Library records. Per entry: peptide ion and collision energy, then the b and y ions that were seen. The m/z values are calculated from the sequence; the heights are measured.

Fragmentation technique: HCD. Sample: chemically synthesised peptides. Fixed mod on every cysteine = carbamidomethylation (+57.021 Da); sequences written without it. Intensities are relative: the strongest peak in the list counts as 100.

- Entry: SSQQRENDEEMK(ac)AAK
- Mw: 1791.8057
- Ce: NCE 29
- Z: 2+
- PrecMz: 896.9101
#mass,Relative intensity,Annotation
289.187,100,y3
945.402,97,b8
218.150,92,y2
1203.487,79,b10
848.418,73,y7
1334.528,62,b11
1575.670,55,b13
459.293,52,y4
147.113,49,y1
1504.633,48,b12
1646.708,45,b14
752.820,39,b12 2+
590.333,31,y5
1074.445,31,b9
788.339,30,b13 2+
602.247,15,b10 2+
830.375,10,b7

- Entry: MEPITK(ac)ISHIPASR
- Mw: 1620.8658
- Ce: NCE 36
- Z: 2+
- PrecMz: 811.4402
#mass,Relative intensity,Annotation
430.241,100,y4
767.416,93,y7
1151.653,72,y10
681.399,41,y12 2+
880.500,39,y8
261.090,29,b2
543.325,27,y5
175.119,26,y1
680.384,19,y6
576.330,15,y10 2+
1361.790,15,y12
724.384,13,b13 2+
1050.605,13,y9

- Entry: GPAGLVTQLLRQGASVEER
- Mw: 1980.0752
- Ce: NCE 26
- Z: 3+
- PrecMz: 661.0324
#mass,Relative intensity,Annotation
793.436,100,y14 2+
743.902,73,y13 2+
878.489,69,y16 2+
914.008,51,y17 2+
396.224,24,b5
849.979,24,y15 2+
155.081,20,b2
226.119,18,b3
495.293,18,b6
516.265,16,y9 2+
693.378,11,y12 2+
283.140,9,b4
572.807,9,y10 2+
619.305,9,y5
304.162,7,y2
553.838,7,b11 2+
629.349,7,y11 2+
681.896,7,b14 2+
875.422,7,y8
646.378,4,b13 2+
690.342,4,y6
747.363,4,y7
175.119,2,y1
617.867,2,b12 2+
725.412,2,b15 2+
950.567,2,b10